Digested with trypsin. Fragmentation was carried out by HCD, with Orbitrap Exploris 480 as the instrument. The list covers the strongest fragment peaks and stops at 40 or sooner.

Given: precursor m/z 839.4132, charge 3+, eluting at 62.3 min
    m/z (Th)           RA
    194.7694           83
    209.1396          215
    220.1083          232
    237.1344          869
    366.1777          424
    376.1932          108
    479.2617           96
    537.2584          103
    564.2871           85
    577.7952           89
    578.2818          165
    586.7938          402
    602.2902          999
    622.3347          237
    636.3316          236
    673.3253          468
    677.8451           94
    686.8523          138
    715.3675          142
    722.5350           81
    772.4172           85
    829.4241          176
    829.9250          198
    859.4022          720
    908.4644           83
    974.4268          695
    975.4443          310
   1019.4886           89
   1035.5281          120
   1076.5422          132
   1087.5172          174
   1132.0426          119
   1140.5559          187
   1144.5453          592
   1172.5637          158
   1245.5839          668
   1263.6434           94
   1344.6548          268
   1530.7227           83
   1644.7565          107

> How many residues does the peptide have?
It contains 22 residues.

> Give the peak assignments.
mz,ion
376.1932,y3 +SNR
602.2902,y5 +PE
673.3253,y6 +A
859.4022,y7 +W
974.4268,y8 +D
1087.5172,y9 +I
1144.5453,y10 +G
1245.5839,y11 +T
1344.6548,y12 +V
1019.4886,y18++
1140.5559,y20++ +EL
237.1344,b2 +VH
366.1777,b3 +E
479.2617,b4 +L
586.7938,b10++
636.3316,b11++ +V
686.8523,b12++ +T
715.3675,b13++ +G
829.4241,b15++ +ID
1132.0426,y20-NH3++
577.7952,b10-H2O++
578.2818,b10-NH3++
677.8451,b12-H2O++
209.1396,a2
829.9250,b15++ iso1

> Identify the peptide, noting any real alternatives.
VHELKEHNGQVTGIDWAPESNR
Probability correct: 99%
Next best: none

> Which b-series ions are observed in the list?
b2, b3, b4, b10, b11, b12, b13 and b15.